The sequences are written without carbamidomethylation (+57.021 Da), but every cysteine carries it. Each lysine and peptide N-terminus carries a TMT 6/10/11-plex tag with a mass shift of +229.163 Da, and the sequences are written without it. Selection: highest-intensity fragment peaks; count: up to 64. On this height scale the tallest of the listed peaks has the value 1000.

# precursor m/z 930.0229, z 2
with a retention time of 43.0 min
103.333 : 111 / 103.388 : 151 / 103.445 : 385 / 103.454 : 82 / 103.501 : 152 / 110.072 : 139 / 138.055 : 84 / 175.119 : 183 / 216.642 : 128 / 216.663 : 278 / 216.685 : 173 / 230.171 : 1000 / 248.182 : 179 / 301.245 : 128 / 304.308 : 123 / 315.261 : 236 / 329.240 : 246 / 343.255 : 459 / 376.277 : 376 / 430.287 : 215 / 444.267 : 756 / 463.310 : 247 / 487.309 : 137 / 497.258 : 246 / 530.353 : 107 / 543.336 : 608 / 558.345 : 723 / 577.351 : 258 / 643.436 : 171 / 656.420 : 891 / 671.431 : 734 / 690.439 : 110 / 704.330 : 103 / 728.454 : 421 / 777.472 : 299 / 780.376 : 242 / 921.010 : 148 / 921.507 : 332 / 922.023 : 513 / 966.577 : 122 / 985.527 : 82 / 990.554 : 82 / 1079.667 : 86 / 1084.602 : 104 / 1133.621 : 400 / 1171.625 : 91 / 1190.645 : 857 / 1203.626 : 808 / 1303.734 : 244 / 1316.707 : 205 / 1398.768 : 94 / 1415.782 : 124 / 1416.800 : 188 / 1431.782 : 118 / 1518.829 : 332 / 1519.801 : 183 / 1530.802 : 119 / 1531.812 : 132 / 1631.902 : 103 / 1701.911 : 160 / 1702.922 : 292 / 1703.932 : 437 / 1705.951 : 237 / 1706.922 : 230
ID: VDVLPVNLPGEHGQR
Confidence: very strong
Also possible: none close
Formula: C79[13C]4H136N23[15N]O24 | Monoisotopic mass: 1858.0264 Da | Matched intensity: 37% | Backbone bonds with an ion: 8 of 14 | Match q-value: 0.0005 | Protein: Fibronectin (Fn1, P04937) | Precursor neutral mass: 1858.031 Da
Annotated peaks: 230.171 = cleaved tag, 656.420 = b4, 1203.626 = y11, 444.267 = b2, 543.336 = b3, 921.507 = parent-NH3++, 497.258 = y4, 329.240 = b1, 780.376 = y7, 1316.707 = y12, 175.119 = y1, 921.010 = parent-H2O++, 110.072 = imm H, 1531.812 = y14 isotope, 301.245 = a1, 1415.782 = y13, 966.577 = b7, 1530.802 = y14, 1079.667 = b8

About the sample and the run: Organism: Rattus norvegicus. The sample: material: adenohypophysis; multiplexed conditions: negative control and GnRH (gonadorelin) treated. Enzyme used for proteolysis: trypsin. Instrument: Q Exactive HF (fragmentation by HCD).